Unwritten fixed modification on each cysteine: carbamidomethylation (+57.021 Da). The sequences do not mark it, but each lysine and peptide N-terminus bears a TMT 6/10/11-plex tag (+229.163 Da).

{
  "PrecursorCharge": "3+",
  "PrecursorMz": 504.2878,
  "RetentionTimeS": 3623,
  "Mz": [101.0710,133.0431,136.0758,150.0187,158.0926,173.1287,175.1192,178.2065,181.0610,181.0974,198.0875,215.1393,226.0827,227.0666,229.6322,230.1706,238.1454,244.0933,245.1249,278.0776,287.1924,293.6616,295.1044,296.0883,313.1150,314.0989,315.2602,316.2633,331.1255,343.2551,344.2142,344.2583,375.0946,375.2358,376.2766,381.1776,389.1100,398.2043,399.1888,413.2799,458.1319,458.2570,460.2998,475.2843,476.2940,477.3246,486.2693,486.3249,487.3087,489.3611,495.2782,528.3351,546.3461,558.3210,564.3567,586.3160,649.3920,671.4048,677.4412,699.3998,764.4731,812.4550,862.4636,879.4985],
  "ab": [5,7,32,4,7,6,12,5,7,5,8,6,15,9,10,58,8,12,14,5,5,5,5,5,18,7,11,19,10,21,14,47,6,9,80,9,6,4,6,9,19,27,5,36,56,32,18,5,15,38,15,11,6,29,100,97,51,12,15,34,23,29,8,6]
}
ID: GGNQLYCIK, probability 99%
Formula: C61[13C]8H113N15[15N]2O18S | Calculated monoisotopic mass: 1509.8379 Da | Explained intensity: 43% | Backbone bonds with an ion: 8 of 8 | Protein match: Complement component C6 (C6, A0ABI7YTL9) | Location: 889-897 | Species: Felis catus
Matched peaks: 101.0710 is Imm-Q | 133.0431 is Imm-C(cam) | 136.0758 is Imm-Y | 230.1706 is cleaved tag | 287.1924 is b1 | 344.2142 is b2 | 376.2766 is y1 | 458.2570 is b3 | 489.3611 is y2 | 558.3210 is a4 | 586.3160 is b4 | 649.3920 is y3 | 671.4048 is a5 | 699.3998 is b5 | 812.4550 is y4 | 862.4636 is b6

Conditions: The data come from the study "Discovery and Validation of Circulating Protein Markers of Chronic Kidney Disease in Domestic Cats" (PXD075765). Species sampled: Felis catus. The digest was prepared with trypsin. Measurements were performed with Orbitrap Fusion Lumos as the instrument.